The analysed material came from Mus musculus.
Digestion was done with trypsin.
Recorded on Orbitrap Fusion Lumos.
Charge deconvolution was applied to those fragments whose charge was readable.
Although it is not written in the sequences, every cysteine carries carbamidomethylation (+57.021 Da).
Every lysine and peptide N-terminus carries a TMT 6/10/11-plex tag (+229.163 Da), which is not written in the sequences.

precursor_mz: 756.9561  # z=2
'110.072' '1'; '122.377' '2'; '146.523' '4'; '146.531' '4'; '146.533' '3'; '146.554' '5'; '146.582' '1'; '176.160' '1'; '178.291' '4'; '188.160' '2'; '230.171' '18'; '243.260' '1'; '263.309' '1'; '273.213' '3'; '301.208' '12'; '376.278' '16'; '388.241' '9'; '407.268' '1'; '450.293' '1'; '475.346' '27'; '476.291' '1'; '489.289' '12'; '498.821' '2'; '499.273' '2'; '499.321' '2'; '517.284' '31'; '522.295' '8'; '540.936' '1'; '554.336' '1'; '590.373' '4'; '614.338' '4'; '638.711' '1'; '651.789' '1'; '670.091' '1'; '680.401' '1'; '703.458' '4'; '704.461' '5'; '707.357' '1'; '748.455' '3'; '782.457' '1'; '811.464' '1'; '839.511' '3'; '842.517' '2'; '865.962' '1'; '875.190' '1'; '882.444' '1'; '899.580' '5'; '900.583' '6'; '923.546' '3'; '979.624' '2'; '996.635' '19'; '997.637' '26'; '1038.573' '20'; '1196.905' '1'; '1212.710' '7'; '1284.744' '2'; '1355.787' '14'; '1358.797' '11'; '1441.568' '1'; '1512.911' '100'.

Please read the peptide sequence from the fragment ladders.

The precursor m/z of 756.9561 at charge 2+ translates to a neutral mass of 1511.898 Da.

Start at 19.018 (water plus a proton) and follow the y series from the C-terminus:
y1 376.278: +357.260 = K(+229.16)
y2 475.346: +99.068 = V
y3 590.373: +115.027 = D
y4 703.458: +113.085 = L/I
y6 899.580: +196.122 = a mass that would fit P + V
y7 996.635: +97.055 = P
y9 1212.710: +216.075 = a mass that would fit D + T, or E + S
Gap from the last y ion to MH+: 300.19 = A with the terminal +229.16

b series | from N-terminus | start H+ (1.007):
b1 301.208: +300.201 = A with the terminal +229.16
b2 388.241: +87.033 = S
b3 517.284: +129.043 = E
b4 614.338: +97.054 = P
b? 923.546: +309.208 = a gap, not read here
b? 1038.573: +115.027 = D
From: last b ion; to: whole peptide (MH+ - H2O); difference: 456.32 = a mass that would fit K(+229.16) + V

Combined: ASEP{196.122}LDVK. These steps give only the mass of each gap. Leu and Ile weigh the same, so both are written L.

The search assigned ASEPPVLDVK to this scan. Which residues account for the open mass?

Gap 196.122 -> PV (196.121)
Peptide mass: 1511.896 Da (calculated).

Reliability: secure, 99%
Peak annotations: 230.171 [whole tag]; 273.213 [a1]; 301.208 [b1]; 376.278 [y1]; 388.241 [b2]; 407.268 [int(PPVL)]; 450.293 [y6++]; 475.346 [y2]; 489.289 [a3]; 498.821 [y7++]; 499.273 [b3-H2O]; 499.321 [y7++ iso1]; 517.284 [b3]; 522.295 [int(PPVLD)]; 554.336 [y8-H2O++]; 590.373 [y3]; 614.338 [b4]; 703.458 [y4]; 899.580 [y6]; 923.546 [b7]; 996.635 [y7]; 1038.573 [b8]; 1212.710 [y9]; 1512.911 [p]